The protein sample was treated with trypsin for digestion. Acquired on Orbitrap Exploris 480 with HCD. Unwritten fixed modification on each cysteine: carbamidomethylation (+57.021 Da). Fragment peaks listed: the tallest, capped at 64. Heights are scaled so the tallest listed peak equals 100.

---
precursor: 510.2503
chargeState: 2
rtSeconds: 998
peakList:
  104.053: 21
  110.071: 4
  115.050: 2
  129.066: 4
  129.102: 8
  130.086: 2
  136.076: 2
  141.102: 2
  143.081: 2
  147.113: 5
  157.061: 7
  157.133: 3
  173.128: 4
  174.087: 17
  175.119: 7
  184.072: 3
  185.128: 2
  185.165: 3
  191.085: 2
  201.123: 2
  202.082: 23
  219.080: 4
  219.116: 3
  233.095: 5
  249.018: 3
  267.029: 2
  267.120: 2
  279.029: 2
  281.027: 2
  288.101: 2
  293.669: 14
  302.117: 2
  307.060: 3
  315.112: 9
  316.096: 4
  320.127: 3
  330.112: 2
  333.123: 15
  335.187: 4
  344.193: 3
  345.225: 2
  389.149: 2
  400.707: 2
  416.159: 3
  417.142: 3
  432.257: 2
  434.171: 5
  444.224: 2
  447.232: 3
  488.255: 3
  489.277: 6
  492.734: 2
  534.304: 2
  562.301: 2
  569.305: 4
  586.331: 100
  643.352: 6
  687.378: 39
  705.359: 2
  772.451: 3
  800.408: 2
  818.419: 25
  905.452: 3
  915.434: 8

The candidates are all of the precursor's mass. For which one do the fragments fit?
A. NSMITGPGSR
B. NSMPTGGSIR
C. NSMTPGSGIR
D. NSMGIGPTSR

C = NSMTPGSGIR.

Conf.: confident, 99%
Labelled peaks: Imm-M 104.053; a2 174.087; y1 175.119; b2-H2O 184.072; SM-CO internal 191.085; b2 202.082; SM internal 219.080; MT internal 233.095; y6++ 293.669; SMT-H2O internal 302.117; b3-H2O 315.112; b3-NH3 316.096; SMT internal 320.127; b3 333.123; y7-H2O++ 335.187; y7++ 344.193; y3 345.225; y8-H2O++ 400.707; b4-H2O 416.159; b4-NH3 417.142; y4 432.257; b4 434.171; y9-H2O++ 444.224; y5 489.277; y6-NH3 569.305; y6 586.331; y7 687.378; y8-H2O 800.408; y8 818.419; y9 905.452